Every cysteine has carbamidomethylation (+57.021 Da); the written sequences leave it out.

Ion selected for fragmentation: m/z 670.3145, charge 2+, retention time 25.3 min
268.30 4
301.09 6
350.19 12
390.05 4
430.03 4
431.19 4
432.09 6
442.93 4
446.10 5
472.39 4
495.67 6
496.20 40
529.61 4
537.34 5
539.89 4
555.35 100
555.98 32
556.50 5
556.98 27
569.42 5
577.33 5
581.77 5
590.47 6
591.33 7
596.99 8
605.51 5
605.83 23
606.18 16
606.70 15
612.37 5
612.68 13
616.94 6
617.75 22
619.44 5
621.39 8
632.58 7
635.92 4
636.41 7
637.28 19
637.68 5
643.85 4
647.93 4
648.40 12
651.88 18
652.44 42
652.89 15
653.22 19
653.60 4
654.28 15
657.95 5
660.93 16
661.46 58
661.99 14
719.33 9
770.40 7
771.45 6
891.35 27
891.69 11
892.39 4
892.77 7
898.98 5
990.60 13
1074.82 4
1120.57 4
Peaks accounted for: 590.47: y5; 719.33: y6; 891.35: y8; 990.60: y9; 496.20: y9²⁺; 577.33: y10²⁺; 350.19: b3; 621.39: b6; 431.19: b4-H2O; 661.46: precursor-H2O²⁺
Putative peptide: DAYVGDEAQ[Deamidated]SKR (prob. 95%)
Modifications: deamidation on Q9; Chemical formula: C55H86N16O23; Monoisotopic mass: 1338.6052 Da; Precursor error: +6.9 ppm; Backbone bonds with an ion: 5 of 11; Stretches of unproven order: D1-A2, G5-D6, A8-R12

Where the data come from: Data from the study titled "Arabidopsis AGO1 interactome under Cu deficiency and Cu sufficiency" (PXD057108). Organism of origin: Arabidopsis thaliana. Digestion enzyme: trypsin. How were the spectra acquired? On Orbitrap Fusion, using CID. MS2 resolution: low (0.5 m/z tolerance).